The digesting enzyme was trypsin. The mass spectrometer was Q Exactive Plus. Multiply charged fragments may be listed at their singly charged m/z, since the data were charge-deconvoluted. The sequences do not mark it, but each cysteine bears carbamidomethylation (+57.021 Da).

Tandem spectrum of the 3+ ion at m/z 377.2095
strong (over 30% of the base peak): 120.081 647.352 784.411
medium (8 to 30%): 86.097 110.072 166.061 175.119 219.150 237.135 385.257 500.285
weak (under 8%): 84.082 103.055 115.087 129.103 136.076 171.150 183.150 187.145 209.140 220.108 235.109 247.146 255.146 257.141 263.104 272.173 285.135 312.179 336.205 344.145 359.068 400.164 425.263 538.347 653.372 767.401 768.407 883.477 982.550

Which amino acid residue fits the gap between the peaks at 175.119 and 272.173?
The step is 97.054; proline (P) has residue mass 97.053 and matches it.

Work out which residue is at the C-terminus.
Arginine, symbol R.

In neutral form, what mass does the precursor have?
1128.607 Da, which is the difference m/z − 1.00728 multiplied by 3.

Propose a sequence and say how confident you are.
FVVHFDIPR
ID confidence: 0.99

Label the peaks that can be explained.
86.10: L/I immonium
110.07: H immonium
120.08: F immonium
175.12: y1
209.14: VH-CO internal
219.15: a2
235.11: FD-CO internal
237.14: VH internal
247.15: b2
255.15: y2-NH3
257.14: HF-CO internal
263.10: FD internal
272.17: y2
285.14: HF internal
336.21: VVH internal
385.26: y3
400.16: HFD internal
500.29: y4
647.35: y5
784.41: y6
883.48: y7
982.55: y8

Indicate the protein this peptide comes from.
DNA helicase RecQ (WP5S18C02_47270, A0A6S5JSC6), residues 328 to 336 (other genes whose proteins hold it: 7).

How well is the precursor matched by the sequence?
The calculated value is m/z 377.2099, and the resulting error is -1.2 ppm.